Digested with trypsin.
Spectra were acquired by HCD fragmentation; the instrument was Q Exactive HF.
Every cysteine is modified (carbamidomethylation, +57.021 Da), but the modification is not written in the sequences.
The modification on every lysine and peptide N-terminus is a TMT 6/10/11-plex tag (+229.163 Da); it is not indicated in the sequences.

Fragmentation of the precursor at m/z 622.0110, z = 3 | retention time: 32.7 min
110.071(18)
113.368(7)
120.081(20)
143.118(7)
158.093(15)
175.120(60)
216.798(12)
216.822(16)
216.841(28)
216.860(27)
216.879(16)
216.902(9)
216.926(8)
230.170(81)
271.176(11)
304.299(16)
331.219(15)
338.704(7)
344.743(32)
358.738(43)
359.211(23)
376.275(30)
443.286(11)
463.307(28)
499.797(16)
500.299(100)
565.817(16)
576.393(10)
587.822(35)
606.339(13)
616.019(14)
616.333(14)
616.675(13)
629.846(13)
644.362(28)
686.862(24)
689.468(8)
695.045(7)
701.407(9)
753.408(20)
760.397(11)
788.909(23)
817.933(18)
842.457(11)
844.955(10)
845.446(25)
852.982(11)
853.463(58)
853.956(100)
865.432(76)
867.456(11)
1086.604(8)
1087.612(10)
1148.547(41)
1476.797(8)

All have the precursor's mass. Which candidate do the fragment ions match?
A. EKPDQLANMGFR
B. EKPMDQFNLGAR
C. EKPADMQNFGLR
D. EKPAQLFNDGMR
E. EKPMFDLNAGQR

Answer: C

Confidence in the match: 99%
What each peak is: 175.120 y1 +R; 606.339 y5; 865.432 y7 +MQ; 1148.547 y10 +PAD; 753.408 y11 2+ +K; 359.211 b1 +E; 358.738 b2 2+ +K; 500.299 b5 2+ +PAD; 565.817 b6 2+ +M; 629.846 b7 2+ +Q; 686.862 b8 2+ +N; 760.397 b9 2+ +F; 788.909 b10 2+ +G; 845.446 b11 2+ +L; 158.093 y1-NH3; 271.176 y2-NH3; 331.219 a1; 616.333 precursor-NH3 3+; 120.081 imm(F); 230.170 intact tag